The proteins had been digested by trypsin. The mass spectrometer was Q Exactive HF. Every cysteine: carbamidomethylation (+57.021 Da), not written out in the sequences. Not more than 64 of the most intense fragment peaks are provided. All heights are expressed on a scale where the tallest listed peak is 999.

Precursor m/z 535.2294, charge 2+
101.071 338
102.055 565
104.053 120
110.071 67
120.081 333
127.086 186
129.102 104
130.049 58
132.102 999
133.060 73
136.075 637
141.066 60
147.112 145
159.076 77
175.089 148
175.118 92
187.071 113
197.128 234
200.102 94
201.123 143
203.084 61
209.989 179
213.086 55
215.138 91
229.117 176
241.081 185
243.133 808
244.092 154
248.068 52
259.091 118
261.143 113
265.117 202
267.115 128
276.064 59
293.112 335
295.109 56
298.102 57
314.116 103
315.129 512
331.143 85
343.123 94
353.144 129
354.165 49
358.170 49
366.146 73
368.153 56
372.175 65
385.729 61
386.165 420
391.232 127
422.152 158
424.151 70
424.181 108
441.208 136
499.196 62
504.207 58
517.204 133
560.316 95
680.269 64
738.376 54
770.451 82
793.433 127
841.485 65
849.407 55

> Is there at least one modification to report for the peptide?
None to report.

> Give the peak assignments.
y1 132.102, y2 261.143, b2 187.071, b3 315.129, b4 386.165, b5 517.204, b6 680.269, y2-18 243.133, y3-18 372.175, b3-17 298.102, b4-18 368.153, b5-18 499.196, a2 159.076, a4 358.170, int. AM-28 175.089, int. QA 200.102, int. AM 203.084, int. EE-18 241.081, int. DQ 244.092, int. EE 259.091, int. YE-28 265.117, int. MY-28 267.115, int. YE 293.112, int. MY 295.109, int. QAM 331.143, int. AMY 366.146, int. YEE 422.152, int. MYE 424.151, imm Q 101.071, imm E 102.055, imm M 104.053, imm Y 136.075

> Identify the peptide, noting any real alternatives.
ADQAMYEEL, probability 99%

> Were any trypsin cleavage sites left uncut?
No missed sites.